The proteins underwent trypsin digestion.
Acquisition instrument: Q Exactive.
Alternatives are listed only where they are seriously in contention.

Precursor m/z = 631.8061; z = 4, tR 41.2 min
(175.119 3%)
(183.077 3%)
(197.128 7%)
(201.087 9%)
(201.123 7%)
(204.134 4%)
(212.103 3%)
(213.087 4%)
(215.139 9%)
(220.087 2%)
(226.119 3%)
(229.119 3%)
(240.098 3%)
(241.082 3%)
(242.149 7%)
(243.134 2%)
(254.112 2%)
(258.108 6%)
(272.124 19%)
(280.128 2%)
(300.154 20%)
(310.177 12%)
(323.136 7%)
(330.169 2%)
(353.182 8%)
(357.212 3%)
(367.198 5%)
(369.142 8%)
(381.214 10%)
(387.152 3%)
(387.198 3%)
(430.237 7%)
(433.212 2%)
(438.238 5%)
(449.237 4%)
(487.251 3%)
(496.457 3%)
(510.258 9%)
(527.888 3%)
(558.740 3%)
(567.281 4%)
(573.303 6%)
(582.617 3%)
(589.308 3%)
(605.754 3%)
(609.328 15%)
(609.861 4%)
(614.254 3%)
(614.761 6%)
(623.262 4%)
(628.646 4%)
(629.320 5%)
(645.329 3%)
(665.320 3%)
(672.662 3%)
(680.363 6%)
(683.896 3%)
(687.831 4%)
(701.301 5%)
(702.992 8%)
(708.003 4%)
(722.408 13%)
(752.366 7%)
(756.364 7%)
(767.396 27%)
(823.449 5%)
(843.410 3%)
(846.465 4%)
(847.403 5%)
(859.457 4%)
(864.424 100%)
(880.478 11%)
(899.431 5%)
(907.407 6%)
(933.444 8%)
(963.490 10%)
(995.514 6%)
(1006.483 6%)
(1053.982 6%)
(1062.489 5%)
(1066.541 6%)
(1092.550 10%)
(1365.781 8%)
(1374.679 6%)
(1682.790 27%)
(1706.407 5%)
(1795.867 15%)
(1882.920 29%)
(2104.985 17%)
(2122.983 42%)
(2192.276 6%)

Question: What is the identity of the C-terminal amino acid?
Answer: Residue: lysine (K).

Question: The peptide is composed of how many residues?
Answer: It contains 23 residues.

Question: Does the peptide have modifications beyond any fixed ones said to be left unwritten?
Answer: No, none to report.

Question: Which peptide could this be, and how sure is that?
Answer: AAEIQESLGNHNDTANHLVEAYK, 99%

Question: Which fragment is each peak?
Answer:
254.112  b3-18
272.124  b3
300.154  int(VEA)
310.177  y2
330.169  int(ESL)
367.198  b4-18
381.214  y3
430.237  y7(2+)
487.251  y8(2+)
510.258  y4
573.303  y10(2+)
609.328  y5
687.831  y12(2+)
722.408  y6
756.364  y13(2+)
859.457  y7
899.431  b9
933.444  y17-17(2+)
1006.483  y18(2+)
1374.679  y12
1682.790  y15
1795.867  y16
1882.920  y17
2122.983  y19-17

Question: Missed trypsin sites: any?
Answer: No missed sites.

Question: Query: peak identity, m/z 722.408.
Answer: That peak, m/z 722.408, is y6: the last 6 residues (LVEAYK), charge 1+.

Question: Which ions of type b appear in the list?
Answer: b3 and b9.

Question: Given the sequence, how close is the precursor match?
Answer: The calculated m/z is 631.8070, so the error is -1.5 ppm.